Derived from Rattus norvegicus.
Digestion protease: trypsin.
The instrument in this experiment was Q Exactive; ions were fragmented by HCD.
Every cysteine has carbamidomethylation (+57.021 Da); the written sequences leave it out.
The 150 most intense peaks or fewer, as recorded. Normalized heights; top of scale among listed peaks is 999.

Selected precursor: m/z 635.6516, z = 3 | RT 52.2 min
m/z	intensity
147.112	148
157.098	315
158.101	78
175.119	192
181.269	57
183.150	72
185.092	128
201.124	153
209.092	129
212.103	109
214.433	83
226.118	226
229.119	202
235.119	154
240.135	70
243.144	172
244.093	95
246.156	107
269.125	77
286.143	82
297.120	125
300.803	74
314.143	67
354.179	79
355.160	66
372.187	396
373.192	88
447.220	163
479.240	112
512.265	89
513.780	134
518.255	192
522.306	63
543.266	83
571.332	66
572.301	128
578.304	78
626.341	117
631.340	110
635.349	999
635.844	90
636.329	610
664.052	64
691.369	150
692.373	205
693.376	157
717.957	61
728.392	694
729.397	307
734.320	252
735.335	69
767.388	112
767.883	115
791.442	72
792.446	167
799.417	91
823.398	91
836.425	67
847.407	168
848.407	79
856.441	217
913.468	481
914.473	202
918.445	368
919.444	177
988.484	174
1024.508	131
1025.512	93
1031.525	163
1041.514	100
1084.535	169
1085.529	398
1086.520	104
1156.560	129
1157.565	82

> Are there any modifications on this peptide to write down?
No reportable modification.

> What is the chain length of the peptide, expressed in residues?
17 residues in total.

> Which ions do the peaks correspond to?
m/z 175.119: y(1) +R
m/z 246.156: y(2) +A
m/z 734.320: y(6)
m/z 847.407: y(7) +I
m/z 918.445: y(8) +A
m/z 1031.525: y(9) +L
m/z 767.388: y(14)++
m/z 243.144: b(2) +NK
m/z 372.187: b(3) +E
m/z 235.119: b(4)++ +P
m/z 823.398: y(15)-NH3++
m/z 226.118: b(2)-NH3
m/z 354.179: b(3)-H2O
m/z 355.160: b(3)-NH3
m/z 1041.514: b(10)-NH3
m/z 269.125: int(NPG)
m/z 373.192: b(3) M+1
m/z 767.883: y(14)++ M+1
m/z 848.407: y(7) M+1
m/z 919.444: y(8) M+1

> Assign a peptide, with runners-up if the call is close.
NKEPNPGHLAIAQCEAR - 0.99

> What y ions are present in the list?
y1, y2, y6, y7, y8, y9 and y14.